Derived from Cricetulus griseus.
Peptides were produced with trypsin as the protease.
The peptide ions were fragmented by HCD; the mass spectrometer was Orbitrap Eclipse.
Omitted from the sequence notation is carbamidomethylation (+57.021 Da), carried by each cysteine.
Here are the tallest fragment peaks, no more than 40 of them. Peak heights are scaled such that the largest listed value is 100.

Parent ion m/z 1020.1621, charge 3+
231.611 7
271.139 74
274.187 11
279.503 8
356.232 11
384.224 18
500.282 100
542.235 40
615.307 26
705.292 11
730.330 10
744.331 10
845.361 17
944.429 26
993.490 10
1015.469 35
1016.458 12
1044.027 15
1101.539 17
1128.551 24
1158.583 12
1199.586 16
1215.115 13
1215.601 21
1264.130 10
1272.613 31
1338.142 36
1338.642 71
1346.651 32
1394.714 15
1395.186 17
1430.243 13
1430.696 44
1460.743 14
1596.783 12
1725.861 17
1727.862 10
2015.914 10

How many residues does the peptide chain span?
27 residues long.

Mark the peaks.
274.19: y2 +VR
500.28: y4 +PE
615.31: y5 +D
730.33: y6 +D
845.36: y7 +D
944.43: y8 +V
1015.47: y9 +A
1128.55: y10 +L
1199.59: y11 +A
1346.65: y12 +F
1596.78: y14 +HL
1725.86: y15 +E
993.49: y17++ +FI
1044.03: y18++ +T
1101.54: y19++ +D
1215.12: y21++ +NI
1272.61: y22++ +D
1338.14: y23++ +M
271.14: b3 +AQA
384.22: b4 +L
744.33: b7 +MDN
1338.64: y23++ M+1

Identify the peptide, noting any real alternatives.
* AQALMDNIDTFIEHLFALAVDDDPEVR, probability 99%

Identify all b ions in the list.
b3, b4 and b7.

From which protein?
Transportin-2 isoform X7 (Tnpo2, A0A9J7FKS6), residues 204 to 230.

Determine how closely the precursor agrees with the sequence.
The error is -3.6 ppm relative to the theoretical m/z of 1020.1657.

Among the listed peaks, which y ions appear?
y2, y4, y5, y6, y7, y8, y9, y10, y11, y12, y14, y15, y17, y18, y19, y21, y22 and y23.